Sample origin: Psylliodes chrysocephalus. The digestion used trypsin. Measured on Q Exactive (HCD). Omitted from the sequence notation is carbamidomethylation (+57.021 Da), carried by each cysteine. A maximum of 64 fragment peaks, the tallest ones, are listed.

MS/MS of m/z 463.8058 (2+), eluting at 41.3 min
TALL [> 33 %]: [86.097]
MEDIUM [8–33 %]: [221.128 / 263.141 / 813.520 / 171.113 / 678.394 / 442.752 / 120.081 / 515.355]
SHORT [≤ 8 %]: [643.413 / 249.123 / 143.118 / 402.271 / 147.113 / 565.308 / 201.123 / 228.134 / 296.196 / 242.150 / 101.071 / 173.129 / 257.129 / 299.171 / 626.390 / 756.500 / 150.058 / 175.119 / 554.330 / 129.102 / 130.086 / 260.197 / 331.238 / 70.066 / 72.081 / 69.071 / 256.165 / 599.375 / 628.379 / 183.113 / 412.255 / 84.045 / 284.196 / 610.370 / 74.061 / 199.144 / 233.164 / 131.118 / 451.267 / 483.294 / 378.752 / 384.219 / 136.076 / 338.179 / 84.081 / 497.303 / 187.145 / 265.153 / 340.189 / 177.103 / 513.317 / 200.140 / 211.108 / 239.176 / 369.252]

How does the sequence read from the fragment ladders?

The uncharged mass of the precursor at m/z 463.8058 (2+) is 925.597 Da.

y ions, from the C-terminus, starting at water plus a proton (19.018):
y1 147.113: +128.095 = K
y2 260.197: +113.084 = L/I
y3 331.238: +71.041 = A
y4 402.271: +71.033 = A
y5 515.355: +113.084 = L/I
y6 643.413: +128.058 = Q
y7 756.500: +113.087 = L/I
y8 813.520: +57.020 = G
Step from the final y ion to the whole peptide (MH+): 113.08 = L/I

b series read N-terminus first; origin at a proton (1.007):
b2 171.113: +170.106 = a gap (could be A + V, or G + L/I, in either order)
b3 284.196: +113.083 = L/I
b4 412.255: +128.059 = Q

The peptide IGLQIAAIK is the match, with a theoretical mass of 925.596 Da. The steps do not tell L from I, so the letters chosen there are not shown by the ladders.

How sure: 99%
Identified fragments:
immonium L/I 86.097
y8 813.520
b2 171.113
y5 515.355
y6 643.413
a2 143.118
y4 402.271
y1 147.113
int. LQ 242.150
immonium Q 101.071
int. GLQ 299.171
y6-NH3 626.390
y7 756.500
y1-H2O 129.102
y1-NH3 130.086
y2 260.197
y3 331.238
int. IAA 256.165
b4 412.255
immonium Q-NH3 84.045
b3 284.196
y7++ 378.752
immonium K-NH3 84.081
int. IAAI 369.252